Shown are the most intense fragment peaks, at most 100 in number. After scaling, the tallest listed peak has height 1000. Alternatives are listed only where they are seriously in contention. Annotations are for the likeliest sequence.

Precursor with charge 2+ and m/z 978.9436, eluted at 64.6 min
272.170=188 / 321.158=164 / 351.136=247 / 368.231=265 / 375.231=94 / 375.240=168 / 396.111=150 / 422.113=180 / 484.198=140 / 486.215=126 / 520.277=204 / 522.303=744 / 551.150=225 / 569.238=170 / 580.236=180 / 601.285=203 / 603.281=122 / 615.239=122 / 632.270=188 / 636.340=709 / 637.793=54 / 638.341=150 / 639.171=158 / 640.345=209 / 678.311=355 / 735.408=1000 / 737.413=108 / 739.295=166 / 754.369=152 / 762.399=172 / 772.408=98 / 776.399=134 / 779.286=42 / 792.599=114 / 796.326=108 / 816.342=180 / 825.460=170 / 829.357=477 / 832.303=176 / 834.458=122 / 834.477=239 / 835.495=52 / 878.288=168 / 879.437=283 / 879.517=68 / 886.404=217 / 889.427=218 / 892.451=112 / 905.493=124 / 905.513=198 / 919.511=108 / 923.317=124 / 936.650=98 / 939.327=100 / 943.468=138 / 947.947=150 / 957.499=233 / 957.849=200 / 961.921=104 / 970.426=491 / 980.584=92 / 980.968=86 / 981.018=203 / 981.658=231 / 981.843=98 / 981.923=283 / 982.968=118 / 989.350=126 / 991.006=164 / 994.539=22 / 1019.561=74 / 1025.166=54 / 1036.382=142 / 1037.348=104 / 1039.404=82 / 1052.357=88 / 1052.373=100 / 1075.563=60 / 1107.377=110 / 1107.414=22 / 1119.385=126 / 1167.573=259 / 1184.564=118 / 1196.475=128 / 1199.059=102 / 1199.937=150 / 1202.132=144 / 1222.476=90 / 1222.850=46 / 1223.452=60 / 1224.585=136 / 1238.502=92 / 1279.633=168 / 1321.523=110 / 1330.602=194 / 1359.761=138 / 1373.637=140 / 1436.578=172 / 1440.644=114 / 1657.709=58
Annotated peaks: [(272.170, "a(2)+"), (375.231, "y(3)+"), (422.113, "C(cam)M(ox)N internal"), (522.303, "y(4)+"), (551.150, "EC(cam)M(ox)N internal"), (636.340, "y(5)+"), (735.408, "y(6)+"), (829.357, "y(14)++"), (834.477, "y(7)+"), (905.513, "y(8)+"), (970.426, "precursor-NH3++"), (1019.561, "y(9)+"), (1052.373, "b(8)+"), (1222.476, "b(10)+"), (1657.709, "y(14)+")]
Best hit: WLSDEC(cam)M(ox)NAVVNFLSR
Confidence: 99%
Modifications: carbamidomethylation on C6 and oxidation on M7
Elemental formula: C84H129N23O27S2
Precursor error: -7.3 ppm
Intensity explained: 29%
Cleavages seen: 8 of 15
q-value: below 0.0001

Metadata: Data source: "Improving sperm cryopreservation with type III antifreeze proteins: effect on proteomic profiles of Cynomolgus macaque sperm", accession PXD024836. Conditions of this sample: organism: Macaca fascicularis; material: sperm. Protein digestion was performed with trypsin. The mass spectrometer was timsTOF Pro.